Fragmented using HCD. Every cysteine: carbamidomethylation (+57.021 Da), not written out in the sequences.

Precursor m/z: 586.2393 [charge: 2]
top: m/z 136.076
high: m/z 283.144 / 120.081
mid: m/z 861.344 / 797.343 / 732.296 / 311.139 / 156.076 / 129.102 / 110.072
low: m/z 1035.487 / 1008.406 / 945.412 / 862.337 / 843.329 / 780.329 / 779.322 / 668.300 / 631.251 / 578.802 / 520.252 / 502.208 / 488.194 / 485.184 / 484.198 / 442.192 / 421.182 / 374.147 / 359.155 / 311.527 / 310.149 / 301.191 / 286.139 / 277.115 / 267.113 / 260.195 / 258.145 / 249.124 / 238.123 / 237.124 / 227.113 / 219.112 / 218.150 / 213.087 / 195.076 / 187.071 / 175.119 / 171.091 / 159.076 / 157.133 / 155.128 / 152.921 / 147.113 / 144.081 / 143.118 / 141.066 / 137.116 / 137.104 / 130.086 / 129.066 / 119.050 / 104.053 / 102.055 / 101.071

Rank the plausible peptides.
YFETEQM(+15.99)AH
Match confidence: near certain
Other possibilities: none in contention

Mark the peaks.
{"101.071": "imm. Q", "102.055": "imm. E", "104.053": "imm. M", "110.072": "imm. H", "120.081": "imm. F", "136.076": "imm. Y", "156.076": "y_1", "227.113": "y_2", "249.124": "int FE-CO", "277.115": "int FE", "283.144": "a_2", "310.149": "y_3-CH4SO", "311.139": "b_2", "359.155": "int TEQ", "374.147": "y_3", "484.198": "y_4-H2O", "485.184": "y_4-NH3", "488.194": "int ETEQ", "502.208": "y_4", "631.251": "y_5", "668.300": "y_6-CH4SO", "732.296": "y_6", "780.329": "b_6-H2O", "797.343": "y_7-CH4SO", "843.329": "y_7-H2O", "861.344": "y_7", "1008.406": "y_8"}